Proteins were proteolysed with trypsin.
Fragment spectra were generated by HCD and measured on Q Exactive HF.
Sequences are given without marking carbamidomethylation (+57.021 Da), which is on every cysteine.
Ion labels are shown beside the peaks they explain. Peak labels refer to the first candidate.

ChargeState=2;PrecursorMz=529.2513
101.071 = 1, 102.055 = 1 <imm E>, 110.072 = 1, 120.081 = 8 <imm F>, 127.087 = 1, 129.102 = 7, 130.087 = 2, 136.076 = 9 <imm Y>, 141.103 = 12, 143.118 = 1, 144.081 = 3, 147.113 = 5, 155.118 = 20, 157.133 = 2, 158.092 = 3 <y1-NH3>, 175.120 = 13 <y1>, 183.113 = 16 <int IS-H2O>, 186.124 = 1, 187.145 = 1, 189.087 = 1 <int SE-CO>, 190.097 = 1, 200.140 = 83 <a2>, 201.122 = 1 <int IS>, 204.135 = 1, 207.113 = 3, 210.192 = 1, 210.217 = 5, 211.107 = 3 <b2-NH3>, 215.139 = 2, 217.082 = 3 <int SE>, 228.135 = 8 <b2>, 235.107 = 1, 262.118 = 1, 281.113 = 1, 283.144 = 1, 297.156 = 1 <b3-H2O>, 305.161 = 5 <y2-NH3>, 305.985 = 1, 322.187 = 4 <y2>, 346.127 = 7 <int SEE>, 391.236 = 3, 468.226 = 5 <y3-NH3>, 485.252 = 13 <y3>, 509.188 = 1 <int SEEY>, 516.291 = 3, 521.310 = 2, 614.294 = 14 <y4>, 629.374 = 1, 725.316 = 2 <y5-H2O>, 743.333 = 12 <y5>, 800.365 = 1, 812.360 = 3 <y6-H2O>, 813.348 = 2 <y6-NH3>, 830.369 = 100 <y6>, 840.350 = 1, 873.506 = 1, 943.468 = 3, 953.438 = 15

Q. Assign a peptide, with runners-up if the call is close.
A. NISEEYFR
Confidence: confident

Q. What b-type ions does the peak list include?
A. b2.